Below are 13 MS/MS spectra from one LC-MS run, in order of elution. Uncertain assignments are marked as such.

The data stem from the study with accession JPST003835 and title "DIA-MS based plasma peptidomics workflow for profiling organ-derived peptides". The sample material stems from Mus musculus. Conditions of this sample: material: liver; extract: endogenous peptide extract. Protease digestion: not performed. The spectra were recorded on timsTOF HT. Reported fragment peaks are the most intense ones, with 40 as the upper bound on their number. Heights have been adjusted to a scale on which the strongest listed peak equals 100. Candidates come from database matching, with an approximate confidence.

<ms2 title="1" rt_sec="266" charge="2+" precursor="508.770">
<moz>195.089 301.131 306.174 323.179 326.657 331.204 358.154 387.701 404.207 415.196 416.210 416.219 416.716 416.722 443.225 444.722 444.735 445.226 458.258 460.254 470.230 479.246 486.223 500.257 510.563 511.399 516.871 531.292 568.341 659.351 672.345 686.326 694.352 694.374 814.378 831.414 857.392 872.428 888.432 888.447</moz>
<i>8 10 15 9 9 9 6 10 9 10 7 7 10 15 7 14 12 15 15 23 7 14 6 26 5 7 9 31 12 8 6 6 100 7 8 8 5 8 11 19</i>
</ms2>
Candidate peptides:
1) KGHYAERVG, secure, 99%
Mods: none | Backbone bonds with an ion: 6 of 8 | Organism: Mus musculus
Peak identities:
mz,ion
195.089,int(GH)
301.131,int(HY)
323.179,b(3)
331.204,y(3)
358.154,int(GHY)
416.210,y(7)^2
443.225,y(4)-NH3
444.722,y(8)^2
460.254,y(4)
500.257,p-NH3^2
531.292,y(5)
686.326,b(6)
694.352,y(6)
814.378,y(7)-NH3
831.414,y(7)
888.432,y(8)

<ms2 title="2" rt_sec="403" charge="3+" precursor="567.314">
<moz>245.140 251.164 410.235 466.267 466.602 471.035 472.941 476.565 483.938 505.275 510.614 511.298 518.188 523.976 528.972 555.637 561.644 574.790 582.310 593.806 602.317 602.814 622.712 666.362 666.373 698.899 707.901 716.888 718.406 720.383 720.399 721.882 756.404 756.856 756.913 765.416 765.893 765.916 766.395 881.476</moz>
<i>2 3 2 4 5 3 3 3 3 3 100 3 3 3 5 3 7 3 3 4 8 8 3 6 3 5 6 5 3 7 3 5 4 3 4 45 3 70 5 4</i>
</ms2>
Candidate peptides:
1) GLPTKGPTEVSDKKKD, probable, 90%
Mods: none | Backbone bonds with an ion: 6 of 15 | Organism: Mus musculus
Peak identities:
mz,ion
410.235,y(7)^2
510.614,y(14)^3
561.644,p-NH3^3
593.806,y(11)-NH3^2
602.317,y(11)^2
602.814,y(11)^2 iso1
666.362,y(12)^2
716.888,y(13)^2
720.383,y(6)
756.404,y(14)-H2O^2
756.913,y(14)-H2O^2 iso1
765.416,y(14)^2
765.916,y(14)^2 iso1
881.476,b(9)

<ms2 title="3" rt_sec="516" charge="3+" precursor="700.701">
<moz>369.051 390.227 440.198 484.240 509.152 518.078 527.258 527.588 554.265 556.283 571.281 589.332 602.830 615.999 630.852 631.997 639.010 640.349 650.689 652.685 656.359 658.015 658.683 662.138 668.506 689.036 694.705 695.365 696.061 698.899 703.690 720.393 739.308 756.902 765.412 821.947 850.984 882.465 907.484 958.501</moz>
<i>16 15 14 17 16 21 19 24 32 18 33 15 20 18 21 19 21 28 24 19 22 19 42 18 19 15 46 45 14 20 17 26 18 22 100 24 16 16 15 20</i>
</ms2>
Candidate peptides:
1) GAGTNGLPTKGPTEVSDKKKD, probable, 90%
Mods: none | Backbone bonds with an ion: 7 of 20 | Organism: Mus musculus
Peak identities:
mz,ion
390.227,y(3)
440.198,b(6)-H2O
554.265,b(7)-NH3
571.281,b(7)
639.010,y(18)^3
658.015,y(19)^3
694.705,p-H2O^3
720.393,y(6)
756.902,y(14)-NH3^2
765.412,y(14)^2
821.947,y(15)^2
907.484,y(17)^2

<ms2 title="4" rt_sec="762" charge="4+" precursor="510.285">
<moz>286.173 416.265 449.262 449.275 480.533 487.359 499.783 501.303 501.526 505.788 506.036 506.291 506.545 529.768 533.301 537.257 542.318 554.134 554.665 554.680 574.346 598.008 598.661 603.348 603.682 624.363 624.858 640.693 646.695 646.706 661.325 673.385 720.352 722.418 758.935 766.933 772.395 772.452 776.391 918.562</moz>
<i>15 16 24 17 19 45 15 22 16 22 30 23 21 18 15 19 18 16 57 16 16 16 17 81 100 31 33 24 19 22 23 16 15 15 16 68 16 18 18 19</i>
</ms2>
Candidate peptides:
1) TEFKANAEKTSGSSIKIVK, probable, 90%
Mods: none | Backbone bonds with an ion: 6 of 18 | Organism: Mus musculus
Peak identities:
mz,ion
416.265,y(8)^2
487.359,y(4)
501.303,y(10)-H2O^2
505.788,p-H2O^4
506.036,p-NH3^4
506.291,p-NH3^4 iso1
506.545,p-NH3^4 iso2
574.346,y(11)^2
603.348,y(17)^3
603.682,y(17)^3 iso1
722.418,y(14)-H2O^2
766.933,y(15)^2
776.391,b(15)^2
918.562,y(9)

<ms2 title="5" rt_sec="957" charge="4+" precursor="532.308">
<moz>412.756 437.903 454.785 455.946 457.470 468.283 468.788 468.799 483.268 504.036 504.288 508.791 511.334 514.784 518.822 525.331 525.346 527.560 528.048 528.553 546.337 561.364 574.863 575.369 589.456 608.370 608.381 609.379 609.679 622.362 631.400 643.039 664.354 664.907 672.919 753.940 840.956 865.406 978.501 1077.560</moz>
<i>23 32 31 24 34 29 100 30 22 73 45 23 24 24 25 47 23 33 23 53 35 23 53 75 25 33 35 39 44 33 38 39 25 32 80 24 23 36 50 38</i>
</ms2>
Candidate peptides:
1) LSVKAKTAHIVLEDGTKMKG, probable, 90%
Mods: none | Backbone bonds with an ion: 7 of 19 | Organism: Mus musculus
Peak identities:
mz,ion
468.788,b(9)^2
504.036,y(19)^4
504.288,y(19)^4 iso1
525.331,b(10)^2
528.048,p-NH3^4
574.863,b(11)^2
575.369,b(11)^2 iso1
609.679,y(17)^3
631.400,b(12)^2
664.354,y(12)^2
840.956,y(16)-H2O^2
865.406,y(8)
978.501,y(9)
1077.560,y(10)

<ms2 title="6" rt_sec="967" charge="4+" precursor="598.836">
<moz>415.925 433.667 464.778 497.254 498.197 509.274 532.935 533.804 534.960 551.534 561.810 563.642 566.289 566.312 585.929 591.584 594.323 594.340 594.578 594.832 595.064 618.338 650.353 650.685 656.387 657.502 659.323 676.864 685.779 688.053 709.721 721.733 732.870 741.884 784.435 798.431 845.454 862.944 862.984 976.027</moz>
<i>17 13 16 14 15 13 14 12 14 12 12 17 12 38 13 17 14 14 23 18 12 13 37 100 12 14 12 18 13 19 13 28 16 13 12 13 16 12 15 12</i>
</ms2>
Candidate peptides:
1) TKTLPQKIQELKGSQDKHAEL, probable, 90%
Mods: none | Backbone bonds with an ion: 5 of 20 | Organism: Mus musculus
Peak identities:
mz,ion
594.340,p-H2O^4
594.578,p-NH3^4
594.832,p-NH3^4 iso1
650.353,y(17)^3
688.053,y(18)^3
721.733,y(19)^3
732.870,y(13)-H2O^2
741.884,y(13)^2
798.431,y(14)^2

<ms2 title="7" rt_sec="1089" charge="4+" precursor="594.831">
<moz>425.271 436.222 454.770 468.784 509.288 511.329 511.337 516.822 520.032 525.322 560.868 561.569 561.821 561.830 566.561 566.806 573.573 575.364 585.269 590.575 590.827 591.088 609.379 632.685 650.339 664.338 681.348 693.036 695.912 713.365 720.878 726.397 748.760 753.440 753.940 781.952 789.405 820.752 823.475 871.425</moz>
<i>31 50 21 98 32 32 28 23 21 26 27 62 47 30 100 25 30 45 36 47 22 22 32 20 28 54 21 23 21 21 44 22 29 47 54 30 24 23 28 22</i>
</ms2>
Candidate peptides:
1) LSVKAKTAHIVLEDGTKMKGYS, probable, 90%
Mods: none | Backbone bonds with an ion: 11 of 21 | Organism: Mus musculus
Peak identities:
mz,ion
436.222,y(8)^2
468.784,b(9)^2
516.822,b(10)-NH3^2
520.032,y(19)^4
525.322,b(10)^2
566.561,y(21)^4
585.269,y(5)
590.575,p-NH3^4
590.827,p-NH3^4 iso1
650.339,y(18)^3
664.338,y(12)^2
693.036,y(19)^3
695.912,b(13)^2
713.365,y(6)
720.878,y(13)^2
753.440,b(14)^2
753.940,b(14)^2 iso1
781.952,b(15)^2
789.405,y(14)^2
823.475,b(16)-H2O^2
871.425,y(8)

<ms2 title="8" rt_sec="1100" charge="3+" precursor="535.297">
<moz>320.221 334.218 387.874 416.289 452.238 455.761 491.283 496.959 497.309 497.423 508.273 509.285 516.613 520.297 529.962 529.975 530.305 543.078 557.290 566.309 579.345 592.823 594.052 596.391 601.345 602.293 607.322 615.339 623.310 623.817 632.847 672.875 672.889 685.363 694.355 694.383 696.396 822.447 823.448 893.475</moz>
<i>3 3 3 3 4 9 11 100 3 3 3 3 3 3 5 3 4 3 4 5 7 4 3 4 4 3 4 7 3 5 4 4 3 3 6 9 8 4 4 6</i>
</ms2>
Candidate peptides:
1) DPKRTIAQDYGVLK, secure, 99%
Mods: none | Backbone bonds with an ion: 8 of 13 | Organism: Mus musculus
Peak identities:
mz,ion
416.289,y(4)
455.761,b(8)^2
496.959,y(13)^3
579.345,y(5)
623.310,b(11)^2
694.383,y(6)
696.396,y(12)^2
822.447,y(7)
893.475,y(8)

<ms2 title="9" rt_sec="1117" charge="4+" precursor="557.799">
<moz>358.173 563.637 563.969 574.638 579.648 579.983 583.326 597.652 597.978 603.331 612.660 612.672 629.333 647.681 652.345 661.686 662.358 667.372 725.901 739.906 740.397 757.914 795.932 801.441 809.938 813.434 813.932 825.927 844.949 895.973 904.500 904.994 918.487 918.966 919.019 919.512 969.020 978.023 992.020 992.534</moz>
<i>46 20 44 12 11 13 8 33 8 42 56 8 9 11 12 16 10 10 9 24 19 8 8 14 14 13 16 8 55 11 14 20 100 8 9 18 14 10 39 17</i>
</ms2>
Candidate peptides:
1) GKGDPKKPRGKMSSYAFFVQ, probable, 90%
Mods: none | Backbone bonds with an ion: 5 of 19 | Organism: Mus musculus
Peak identities:
mz,ion
358.173,b(4)
563.637,b(16)^3
583.326,b(6)
612.660,b(17)^3
661.686,b(18)^3
844.949,b(16)^2
918.487,b(17)^2
992.020,b(18)^2

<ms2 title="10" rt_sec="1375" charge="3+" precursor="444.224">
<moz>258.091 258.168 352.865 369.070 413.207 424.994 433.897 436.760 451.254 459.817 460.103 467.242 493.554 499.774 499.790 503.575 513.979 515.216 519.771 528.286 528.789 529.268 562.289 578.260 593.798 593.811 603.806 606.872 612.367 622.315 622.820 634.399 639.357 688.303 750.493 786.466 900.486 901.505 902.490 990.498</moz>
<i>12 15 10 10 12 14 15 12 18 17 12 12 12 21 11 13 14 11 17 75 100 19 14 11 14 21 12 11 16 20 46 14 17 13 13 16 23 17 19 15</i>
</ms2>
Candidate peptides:
1) SGMGPDYRVLVH, secure, 99%
Mods: none | Backbone bonds with an ion: 6 of 11 | Organism: Mus musculus
Peak identities:
mz,ion
258.091,b(3)-H2O
451.254,y(7)^2
499.774,y(8)^2
519.771,y(9)-NH3^2
528.286,y(9)^2
593.811,y(10)^2
622.315,y(11)^2
786.466,y(6)
901.505,y(7)

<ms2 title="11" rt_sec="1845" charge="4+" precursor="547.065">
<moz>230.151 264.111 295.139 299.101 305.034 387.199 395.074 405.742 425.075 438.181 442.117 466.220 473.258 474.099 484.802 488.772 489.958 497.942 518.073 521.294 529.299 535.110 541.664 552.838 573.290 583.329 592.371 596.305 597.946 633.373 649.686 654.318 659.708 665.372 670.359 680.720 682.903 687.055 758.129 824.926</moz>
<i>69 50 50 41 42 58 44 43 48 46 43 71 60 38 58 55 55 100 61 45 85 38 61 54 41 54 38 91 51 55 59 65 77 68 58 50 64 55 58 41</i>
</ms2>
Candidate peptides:
1) KNNLNLLRDLAVHTAHSLR, uncertain, 60%
2) another sequence or form, uncertain, 40%
Peak identities:
mz,ion
405.742,b(7)^2
583.329,y(5)
633.373,b(11)^2
682.903,b(12)^2

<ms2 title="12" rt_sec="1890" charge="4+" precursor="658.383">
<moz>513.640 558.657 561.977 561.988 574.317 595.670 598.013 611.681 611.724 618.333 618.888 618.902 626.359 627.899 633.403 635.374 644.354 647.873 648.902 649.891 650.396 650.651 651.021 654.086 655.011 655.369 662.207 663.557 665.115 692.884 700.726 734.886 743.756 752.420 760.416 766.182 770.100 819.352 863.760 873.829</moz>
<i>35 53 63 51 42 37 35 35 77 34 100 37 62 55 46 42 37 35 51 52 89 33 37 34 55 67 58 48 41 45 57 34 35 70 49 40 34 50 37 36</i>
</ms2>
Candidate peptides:
1) GVREIIREQGLKGTYQGLTATVLK, uncertain, 60%
2) another sequence or form, uncertain, 40%
Peak identities:
mz,ion
626.359,b(11)^2
650.396,b(6)-H2O
700.726,b(19)^3

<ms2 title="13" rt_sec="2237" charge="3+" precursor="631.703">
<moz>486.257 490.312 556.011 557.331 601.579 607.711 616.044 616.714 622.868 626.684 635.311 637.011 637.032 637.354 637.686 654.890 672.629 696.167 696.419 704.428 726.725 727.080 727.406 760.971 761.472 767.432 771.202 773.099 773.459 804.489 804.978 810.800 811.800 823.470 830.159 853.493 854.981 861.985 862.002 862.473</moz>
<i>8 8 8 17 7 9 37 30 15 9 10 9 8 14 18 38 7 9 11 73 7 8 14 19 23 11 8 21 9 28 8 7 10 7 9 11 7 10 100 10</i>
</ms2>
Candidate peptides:
1) AVDSLVPIGRGQRELIIG, probable, 90%
Mods: none | Backbone bonds with an ion: 5 of 17
Peak identities:
mz,ion
486.257,b(5)
654.890,y(12)^2
704.428,y(13)^2
760.971,y(14)^2
761.472,y(14)^2 iso1
804.489,y(15)^2
853.493,y(16)-NH3^2
862.002,y(16)^2